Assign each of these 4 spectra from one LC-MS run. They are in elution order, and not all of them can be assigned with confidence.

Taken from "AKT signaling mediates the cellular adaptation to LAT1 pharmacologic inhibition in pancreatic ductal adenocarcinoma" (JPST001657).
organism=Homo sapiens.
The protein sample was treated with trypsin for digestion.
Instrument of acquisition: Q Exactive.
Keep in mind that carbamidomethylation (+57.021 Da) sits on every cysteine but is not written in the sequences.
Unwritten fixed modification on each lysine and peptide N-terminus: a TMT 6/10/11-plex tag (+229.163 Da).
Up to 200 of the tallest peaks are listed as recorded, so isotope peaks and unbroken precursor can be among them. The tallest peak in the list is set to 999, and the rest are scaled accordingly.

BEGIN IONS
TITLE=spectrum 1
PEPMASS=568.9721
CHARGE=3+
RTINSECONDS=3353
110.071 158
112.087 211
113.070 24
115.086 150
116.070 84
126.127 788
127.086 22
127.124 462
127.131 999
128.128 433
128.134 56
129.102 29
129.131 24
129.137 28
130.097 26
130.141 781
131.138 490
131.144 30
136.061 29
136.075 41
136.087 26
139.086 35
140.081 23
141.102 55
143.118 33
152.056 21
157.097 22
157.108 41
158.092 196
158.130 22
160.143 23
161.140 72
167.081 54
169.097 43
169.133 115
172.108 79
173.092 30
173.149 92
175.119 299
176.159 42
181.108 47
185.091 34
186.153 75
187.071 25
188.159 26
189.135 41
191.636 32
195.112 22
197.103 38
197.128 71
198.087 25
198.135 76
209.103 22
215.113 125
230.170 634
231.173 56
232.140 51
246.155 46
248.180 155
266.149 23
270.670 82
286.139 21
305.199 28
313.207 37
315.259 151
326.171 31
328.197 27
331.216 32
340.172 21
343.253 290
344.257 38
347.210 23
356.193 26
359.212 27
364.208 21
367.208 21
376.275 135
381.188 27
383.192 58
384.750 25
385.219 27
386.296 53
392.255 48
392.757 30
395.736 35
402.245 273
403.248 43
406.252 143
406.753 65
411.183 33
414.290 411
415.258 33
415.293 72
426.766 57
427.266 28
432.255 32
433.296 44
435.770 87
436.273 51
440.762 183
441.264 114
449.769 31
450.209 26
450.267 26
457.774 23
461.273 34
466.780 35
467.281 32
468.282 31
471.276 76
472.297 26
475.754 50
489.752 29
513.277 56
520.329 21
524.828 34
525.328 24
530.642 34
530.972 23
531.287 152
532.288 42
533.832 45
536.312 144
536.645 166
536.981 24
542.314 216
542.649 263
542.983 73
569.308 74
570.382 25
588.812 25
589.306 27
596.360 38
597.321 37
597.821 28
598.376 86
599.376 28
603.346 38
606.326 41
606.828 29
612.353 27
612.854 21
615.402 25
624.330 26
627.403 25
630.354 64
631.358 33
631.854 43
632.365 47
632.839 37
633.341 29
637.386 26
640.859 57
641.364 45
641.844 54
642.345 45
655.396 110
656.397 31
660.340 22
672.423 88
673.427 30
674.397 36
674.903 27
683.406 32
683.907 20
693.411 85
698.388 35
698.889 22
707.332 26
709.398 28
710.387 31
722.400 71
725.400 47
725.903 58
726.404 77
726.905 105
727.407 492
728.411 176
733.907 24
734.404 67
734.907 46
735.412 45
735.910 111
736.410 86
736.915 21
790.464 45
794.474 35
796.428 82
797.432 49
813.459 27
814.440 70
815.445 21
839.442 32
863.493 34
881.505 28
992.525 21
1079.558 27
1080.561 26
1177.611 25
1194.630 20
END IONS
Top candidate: LAPSGRS[Phospho]PVEGLGR
Certainty: confident, 99%
Labelled peaks:
127.131  reporter
126.127  reporter
130.141  reporter
230.170  whole tag
727.407  y7
131.138  reporter
127.124  reporter
128.128  reporter
414.290  b2
175.119  y1
343.253  b1
402.245  y4
112.087  imm R-NH3
158.092  y1-NH3
440.762  b7-H3PO4²⁺
728.411  y7+i
536.645  precursor-H3PO4³⁺+i
531.287  y5
315.259  a1
536.312  precursor-H3PO4³⁺
406.252  b6²⁺
215.113  y2-NH3
441.264  b7-H3PO4²⁺+i
655.396  b5
598.376  b4
796.428  y8-H3PO4
415.293  b2+i
406.753  b6²⁺+i
630.354  y6
383.192  internal PVEG
231.173  whole tag+i
128.134  reporter
513.277  y5-H2O
386.296  a2
232.140  y2
797.432  y8-H3PO4+i
631.854  b11-H3PO4²⁺
403.248  y4+i
532.288  y5+i
157.108  y1-H2O
344.257  b1+i
603.346  b10-H3PO4²⁺
597.321  y12-H3PO4²⁺
632.839  y13-H3PO4²⁺
794.474  b6-NH3
631.358  y6+i
326.171  internal PVE
710.387  y7-NH3
656.397  b5+i
131.144  reporter
633.341  y13-H3PO4²⁺+i
489.752  b7²⁺
597.821  y12-H3PO4²⁺+i
129.137  reporter
709.398  y7-H2O
599.376  b4+i
328.197  y3-NH3
385.219  y4-NH3
637.386  b5-H2O
570.382  a4
627.403  a5
129.131  reporter
536.981  precursor-H3PO4³⁺+2i
266.149  y5²⁺
364.208  y7²⁺
286.139  internal VEG

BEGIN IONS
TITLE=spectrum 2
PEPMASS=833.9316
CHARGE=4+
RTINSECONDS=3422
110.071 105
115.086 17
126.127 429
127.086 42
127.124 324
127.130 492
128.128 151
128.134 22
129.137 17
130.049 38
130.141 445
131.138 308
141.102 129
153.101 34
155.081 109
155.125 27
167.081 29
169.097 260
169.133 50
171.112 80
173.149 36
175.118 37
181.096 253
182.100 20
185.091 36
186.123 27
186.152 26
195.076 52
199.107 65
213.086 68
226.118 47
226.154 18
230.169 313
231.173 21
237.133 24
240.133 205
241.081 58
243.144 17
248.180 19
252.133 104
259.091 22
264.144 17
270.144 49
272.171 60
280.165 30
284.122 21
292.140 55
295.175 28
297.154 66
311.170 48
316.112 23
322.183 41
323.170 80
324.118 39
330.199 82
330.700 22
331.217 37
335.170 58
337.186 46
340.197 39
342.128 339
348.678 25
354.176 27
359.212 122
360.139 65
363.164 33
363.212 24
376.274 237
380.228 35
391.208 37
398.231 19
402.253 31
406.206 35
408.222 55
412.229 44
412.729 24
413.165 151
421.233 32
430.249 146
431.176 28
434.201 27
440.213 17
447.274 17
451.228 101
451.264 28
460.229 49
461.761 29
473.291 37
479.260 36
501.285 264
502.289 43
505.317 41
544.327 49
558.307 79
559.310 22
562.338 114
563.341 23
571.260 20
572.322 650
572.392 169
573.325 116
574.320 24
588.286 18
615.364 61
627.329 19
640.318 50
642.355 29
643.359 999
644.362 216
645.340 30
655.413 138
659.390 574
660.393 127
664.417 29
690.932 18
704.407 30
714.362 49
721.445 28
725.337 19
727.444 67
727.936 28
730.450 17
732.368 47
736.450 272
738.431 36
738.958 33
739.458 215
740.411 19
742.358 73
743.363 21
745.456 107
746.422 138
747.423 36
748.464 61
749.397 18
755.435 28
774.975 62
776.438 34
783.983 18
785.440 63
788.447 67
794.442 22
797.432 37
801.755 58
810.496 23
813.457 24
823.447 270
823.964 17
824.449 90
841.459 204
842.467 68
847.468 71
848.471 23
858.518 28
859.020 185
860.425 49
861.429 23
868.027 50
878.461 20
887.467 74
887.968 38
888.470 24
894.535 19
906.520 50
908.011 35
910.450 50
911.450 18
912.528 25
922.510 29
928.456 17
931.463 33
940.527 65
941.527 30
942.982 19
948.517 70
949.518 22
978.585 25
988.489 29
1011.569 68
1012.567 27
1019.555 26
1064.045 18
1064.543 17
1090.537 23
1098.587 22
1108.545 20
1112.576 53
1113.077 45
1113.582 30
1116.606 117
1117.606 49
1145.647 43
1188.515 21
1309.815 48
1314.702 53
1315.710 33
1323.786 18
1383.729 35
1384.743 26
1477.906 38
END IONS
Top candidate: EAAAAPTVAPGPAQPGHVS[Phospho]PTPATTSPGEK
Certainty: fairly confident, 90%
Alternatives: EAAAAPTVAPGPAQPGHVSPT[Phospho]PATTSPGEK, doubtful, 5%
Labelled peaks, taking the likeliest candidate:
643.359  b5
572.322  b4
659.390  y4
127.130  reporter
130.141  reporter
126.127  reporter
127.124  reporter
230.169  whole tag
131.138  reporter
823.447  b7-H2O
501.285  b3
169.097  internal AP
181.096  internal PT-H2O
376.274  y1
644.362  b5+i
240.133  internal AAP
841.459  b7
128.128  reporter
430.249  b2
746.422  y5
141.102  internal AP-CO
660.393  y4+i
359.212  b1
1116.606  y9
573.325  b4+i
562.338  y3
155.081  internal PG
110.071  imm H
252.133  internal PGP
451.228  internal PGPAQ
824.449  b7-H2O+i
330.199  y4²⁺
171.112  internal VA
323.170  internal APGP
887.467  y16-H3PO4²⁺
742.358  y20³⁺
847.468  y6
948.517  y7
1011.569  b9
842.467  b7+i
297.154  internal PAQ
199.107  internal PT
940.527  b8
615.364  a5
292.140  internal PGH
1314.702  y11
1112.576  y21-H3PO4²⁺
544.327  y3-H2O
270.144  internal APT
1117.606  y9+i
311.170  internal AAAP
226.118  internal QP
1113.077  y21-H3PO4²⁺+i
502.289  b3+i
127.086  internal PG-CO
505.317  y2
887.968  y16-H3PO4²⁺+i
331.217  a1
473.291  a3
391.208  internal PGHV
747.423  y5+i
185.091  internal SP
1383.729  y12-H3PO4
1315.710  y11+i
402.253  a2
1113.582  y21-H3PO4²⁺+2i
941.527  b8+i
167.081  internal SP-H2O
922.510  b8-H2O
354.176  internal GPAQ
1012.567  b9+i
1019.555  y8
1384.743  y12-H3PO4+i
912.528  a8
237.133  internal HV
888.470  y16-H3PO4²⁺+2i
563.341  y3+i
848.471  y6+i
949.518  y7+i
1098.587  y9-H2O
330.700  y4²⁺+i
128.134  reporter
284.122  internal PGE
231.173  whole tag+i
182.100  internal PT-H2O+i
740.411  b6
1064.045  y20-H3PO4²⁺
588.286  internal PAQPGH
129.137  reporter
1064.543  y20-H3PO4²⁺+i

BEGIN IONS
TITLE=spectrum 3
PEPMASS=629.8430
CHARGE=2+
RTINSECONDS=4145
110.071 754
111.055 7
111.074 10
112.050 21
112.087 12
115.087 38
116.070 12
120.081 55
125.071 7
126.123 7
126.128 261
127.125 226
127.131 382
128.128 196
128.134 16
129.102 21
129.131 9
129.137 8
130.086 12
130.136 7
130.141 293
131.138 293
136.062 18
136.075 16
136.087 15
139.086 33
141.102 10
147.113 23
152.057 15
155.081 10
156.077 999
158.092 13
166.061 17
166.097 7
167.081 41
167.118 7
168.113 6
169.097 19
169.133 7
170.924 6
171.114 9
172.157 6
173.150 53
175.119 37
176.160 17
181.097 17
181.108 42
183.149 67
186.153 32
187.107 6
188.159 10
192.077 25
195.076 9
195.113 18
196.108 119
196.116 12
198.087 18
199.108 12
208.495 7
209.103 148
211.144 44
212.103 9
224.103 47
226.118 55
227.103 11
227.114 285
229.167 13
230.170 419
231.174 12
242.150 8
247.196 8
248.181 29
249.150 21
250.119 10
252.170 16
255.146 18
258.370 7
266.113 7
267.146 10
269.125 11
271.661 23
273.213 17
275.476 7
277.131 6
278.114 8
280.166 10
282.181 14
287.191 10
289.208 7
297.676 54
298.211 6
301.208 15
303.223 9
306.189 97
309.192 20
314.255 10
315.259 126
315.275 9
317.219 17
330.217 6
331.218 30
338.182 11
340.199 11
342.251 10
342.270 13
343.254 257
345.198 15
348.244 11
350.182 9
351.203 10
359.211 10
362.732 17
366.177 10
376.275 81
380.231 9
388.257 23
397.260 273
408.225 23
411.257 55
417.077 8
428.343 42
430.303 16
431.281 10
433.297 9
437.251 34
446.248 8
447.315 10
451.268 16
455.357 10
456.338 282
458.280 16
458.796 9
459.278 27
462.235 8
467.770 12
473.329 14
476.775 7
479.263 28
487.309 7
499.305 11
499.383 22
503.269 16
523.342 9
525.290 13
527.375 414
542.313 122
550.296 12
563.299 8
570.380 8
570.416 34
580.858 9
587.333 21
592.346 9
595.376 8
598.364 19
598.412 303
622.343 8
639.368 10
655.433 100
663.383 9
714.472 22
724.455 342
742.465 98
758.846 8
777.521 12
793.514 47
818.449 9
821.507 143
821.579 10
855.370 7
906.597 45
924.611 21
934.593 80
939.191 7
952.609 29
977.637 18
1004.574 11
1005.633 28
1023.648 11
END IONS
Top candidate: LLAAGS[Phospho]PLAH
Certainty: confident, 99%
Labelled peaks:
156.077  y1
110.071  imm H
230.170  whole tag
527.375  b3
127.131  reporter
724.455  b6-H3PO4
598.412  b4
131.138  reporter
130.141  reporter
227.114  y2
456.338  b2
126.128  reporter
343.254  b1
127.125  reporter
128.128  reporter
209.103  y2-H2O
821.507  b7-H3PO4
315.259  a1
655.433  b5
934.593  b8-H3PO4
183.149  internal PL-CO
211.144  internal PL
428.343  a2
570.416  a4
437.251  y4
1005.633  b9-H3PO4
499.383  a3
128.134  reporter
282.181  internal PLA
231.174  whole tag+i
340.199  y3
111.074  imm H+i
129.131  reporter
818.449  y9-H3PO4
580.858  precursor-H3PO4²⁺
129.137  reporter
563.299  y6-H3PO4
130.136  reporter
126.123  reporter

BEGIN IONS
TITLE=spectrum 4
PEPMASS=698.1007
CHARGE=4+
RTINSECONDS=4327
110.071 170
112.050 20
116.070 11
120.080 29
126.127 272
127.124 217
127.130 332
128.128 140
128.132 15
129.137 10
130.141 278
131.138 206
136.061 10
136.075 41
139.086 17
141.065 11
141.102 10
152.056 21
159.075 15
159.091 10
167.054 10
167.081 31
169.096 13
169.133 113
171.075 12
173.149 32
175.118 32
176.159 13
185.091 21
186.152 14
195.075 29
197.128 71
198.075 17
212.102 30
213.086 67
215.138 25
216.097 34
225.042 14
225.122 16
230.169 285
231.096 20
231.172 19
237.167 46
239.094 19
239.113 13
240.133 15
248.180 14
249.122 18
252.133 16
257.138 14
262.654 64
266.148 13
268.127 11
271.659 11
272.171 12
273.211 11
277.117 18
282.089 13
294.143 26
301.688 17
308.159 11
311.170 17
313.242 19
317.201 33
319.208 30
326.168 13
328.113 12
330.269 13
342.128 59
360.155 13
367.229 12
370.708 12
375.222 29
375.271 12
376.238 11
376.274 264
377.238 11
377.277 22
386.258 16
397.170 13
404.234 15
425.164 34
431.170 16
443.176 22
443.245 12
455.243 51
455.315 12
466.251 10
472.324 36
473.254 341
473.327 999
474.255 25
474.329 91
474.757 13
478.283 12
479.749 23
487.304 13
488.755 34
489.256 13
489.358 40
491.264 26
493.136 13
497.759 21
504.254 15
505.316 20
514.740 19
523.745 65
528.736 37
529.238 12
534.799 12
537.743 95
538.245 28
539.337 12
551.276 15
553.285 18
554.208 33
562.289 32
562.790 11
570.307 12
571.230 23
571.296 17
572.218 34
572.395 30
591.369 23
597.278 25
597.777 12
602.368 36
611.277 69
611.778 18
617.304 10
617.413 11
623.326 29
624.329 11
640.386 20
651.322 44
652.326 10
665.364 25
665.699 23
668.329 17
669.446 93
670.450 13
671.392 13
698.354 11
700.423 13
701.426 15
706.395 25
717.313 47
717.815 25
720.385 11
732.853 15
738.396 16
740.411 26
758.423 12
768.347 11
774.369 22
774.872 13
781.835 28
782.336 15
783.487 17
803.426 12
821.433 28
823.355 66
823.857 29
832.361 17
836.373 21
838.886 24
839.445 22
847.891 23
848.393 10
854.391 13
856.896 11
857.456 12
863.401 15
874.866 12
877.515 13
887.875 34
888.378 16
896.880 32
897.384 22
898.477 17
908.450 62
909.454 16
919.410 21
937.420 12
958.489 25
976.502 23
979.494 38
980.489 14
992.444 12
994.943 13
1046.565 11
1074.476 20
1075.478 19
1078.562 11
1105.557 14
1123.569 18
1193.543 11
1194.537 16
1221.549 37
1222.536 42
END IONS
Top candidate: SSS[Phospho]PPATHFPDETEITNPVPK
Certainty: leaning, 75%
Alternatives: SS[Phospho]SPPATHFPDETEITNPVPK, doubtful, 20%
Labelled peaks, taking the likeliest candidate:
473.327  y2
473.254  b3-H3PO4
127.130  reporter
230.169  whole tag
130.141  reporter
126.127  reporter
376.274  y1
127.124  reporter
131.138  reporter
110.071  imm H
128.128  reporter
169.133  internal PV-CO
537.743  b8²⁺
669.446  y4
474.329  y2+i
197.128  internal PV
611.277  b9²⁺
213.086  internal PD
823.355  b13-H2O²⁺
342.128  internal PDE
717.313  b11²⁺
237.167  y2²⁺
651.322  internal PPATHF
1221.549  b9
528.736  b8-H2O²⁺
887.875  b14-H2O²⁺
216.097  internal TN
488.755  b8-H3PO4²⁺
572.218  internal PDETE
317.201  b1
562.289  b9-H3PO4²⁺
896.880  b14²⁺
212.102  internal NP
572.395  y3
120.080  imm F
823.857  b13-H2O²⁺+i
781.835  b12²⁺
538.245  b8²⁺+i
717.815  b11²⁺+i
474.255  b3-H3PO4+i
215.138  internal IT
571.230  b3
847.891  b14-H3PO4²⁺
976.502  b8-H3PO4
443.176  internal PDET
839.445  b7-H3PO4
377.277  y1+i
897.384  b14²⁺+i
919.410  b7-H2O
836.373  b6
185.091  internal PD-CO
1074.476  b8
231.096  internal ET
1075.478  b8+i
231.172  whole tag+i
1123.569  b9-H3PO4
611.778  b9²⁺+i
311.170  internal NPV
668.329  b11-H3PO4²⁺
832.361  b13²⁺
783.487  y5
888.378  b14-H2O²⁺+i
738.396  b6-H3PO4
732.853  b12-H3PO4²⁺
504.254  internal PPATH
128.132  reporter
782.336  b12²⁺+i
404.234  b2
239.113  internal TH
489.256  b8-H3PO4²⁺+i
360.155  internal FPD
670.450  y4+i
994.943  b16-H2O²⁺
169.096  internal PA
266.148  internal PPA
570.307  b4-H3PO4
937.420  b7
529.238  b8-H2O²⁺+i
455.315  y2-H2O
376.238  a2
1193.543  a9
562.790  b9-H3PO4²⁺+i
129.137  reporter
848.393  b14-H3PO4²⁺+i
141.102  internal PA-CO
652.326  internal PPATHF+i